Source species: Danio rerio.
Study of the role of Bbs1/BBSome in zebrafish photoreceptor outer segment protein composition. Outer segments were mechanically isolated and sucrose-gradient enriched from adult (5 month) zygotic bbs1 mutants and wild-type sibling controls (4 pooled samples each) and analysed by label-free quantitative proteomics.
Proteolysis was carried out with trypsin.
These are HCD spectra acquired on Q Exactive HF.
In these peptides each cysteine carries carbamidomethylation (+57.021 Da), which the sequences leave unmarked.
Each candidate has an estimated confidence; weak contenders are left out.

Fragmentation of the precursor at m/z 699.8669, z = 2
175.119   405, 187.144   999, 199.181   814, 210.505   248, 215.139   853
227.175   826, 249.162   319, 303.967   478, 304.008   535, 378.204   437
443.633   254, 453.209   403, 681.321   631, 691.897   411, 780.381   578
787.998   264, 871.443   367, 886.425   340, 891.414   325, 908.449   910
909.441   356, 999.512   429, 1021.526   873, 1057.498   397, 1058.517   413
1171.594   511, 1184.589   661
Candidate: TLYLQVLDYDR
Probability correct: 0.99
Competing matches: none found
Mods: none | Elemental formula: C64H99N15O20 | Monoisotopic mass: 1397.7191 Da | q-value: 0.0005 | Order not fixed by the main ion series: T1-L2, L7-D8, Y9-D10
Identified fragments: 187.144 = a2; 908.449 = y7; 1021.526 = y8; 215.139 = b2; 1184.589 = y9; 681.321 = y5; 780.381 = y6; 378.204 = b3; 175.119 = y1; 453.209 = y3; 891.414 = y7-NH3